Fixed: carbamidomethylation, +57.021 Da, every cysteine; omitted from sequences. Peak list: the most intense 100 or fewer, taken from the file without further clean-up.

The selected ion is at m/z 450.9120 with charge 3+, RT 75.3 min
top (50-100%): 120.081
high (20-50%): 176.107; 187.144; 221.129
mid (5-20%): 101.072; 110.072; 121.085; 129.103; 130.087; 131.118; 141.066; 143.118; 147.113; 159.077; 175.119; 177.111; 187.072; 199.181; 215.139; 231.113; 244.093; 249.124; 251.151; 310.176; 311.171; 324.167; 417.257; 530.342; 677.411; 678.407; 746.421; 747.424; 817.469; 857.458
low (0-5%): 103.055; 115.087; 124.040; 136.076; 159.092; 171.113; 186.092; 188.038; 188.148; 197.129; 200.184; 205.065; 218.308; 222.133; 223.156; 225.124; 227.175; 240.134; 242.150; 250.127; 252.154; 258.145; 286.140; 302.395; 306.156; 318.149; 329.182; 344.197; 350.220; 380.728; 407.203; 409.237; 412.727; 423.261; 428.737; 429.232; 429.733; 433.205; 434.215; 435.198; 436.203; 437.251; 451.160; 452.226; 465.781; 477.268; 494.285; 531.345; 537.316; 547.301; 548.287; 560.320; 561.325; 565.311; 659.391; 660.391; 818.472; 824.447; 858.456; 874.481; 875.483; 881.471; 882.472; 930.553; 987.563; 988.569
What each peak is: y1 (175.12) | y2 (417.26) | y3 (530.34) | y4 (677.41) | y5 (824.45) | y5++ (412.73) | y6 (881.47) | b2 (187.07) | b3 (244.09) | y4-NH3 (660.39) | y5-CH4SO++ (380.73) | y6-CH4SO (817.47) | y7-CH4SO (930.55) | a2 (159.08) | int. DGL (286.14) | int. LGM(ox) (318.15) | imm F (120.08) | imm F M+1 (121.09) | y3 M+1 (531.35) | y6-CH4SO M+1 (818.47) | y6 M+1 (882.47)
Best match: ADGLLGM(ox)FLK(gg)R
Chance of being right: 0.99
Lower-ranked matches: none in contention
Modified residues: oxidation on M7 and a diglycine remnant of ubiquitin on K10 | Formula: C59H99N17O17S | Calculated monoisotopic mass: 1349.7126 Da | Error: +1.2 ppm | Matched intensity: 34% | Bonds covered: 8 of 10 | Protein's organism: Homo sapiens | Neutral mass: 1349.714 Da
Probably co-isolated: FTLLQSVHIYK (3+), giving y1 (147.11) | b2 (249.12) | y2 (310.18) | y3 (423.26) | y4 (560.32) | y5 (659.39) | y6 (746.42) | y7 (874.48) | y8 (987.56)

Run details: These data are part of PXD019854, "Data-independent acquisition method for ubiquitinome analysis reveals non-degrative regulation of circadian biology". organism=Homo sapiens. Recorded for this sample: strain: U2OS; material: cells; treatment: MG132 (proteasome inhibitor); dose: 10 µM; time: 4 h; medium: DMEM with 10% fetal bovine serum; extract: diGly (K-ε-GG) antibody enrichment; fraction: pool P1. Peptides were produced with trypsin as the protease. The measurements used Q Exactive as the mass spectrometer and HCD for fragmentation.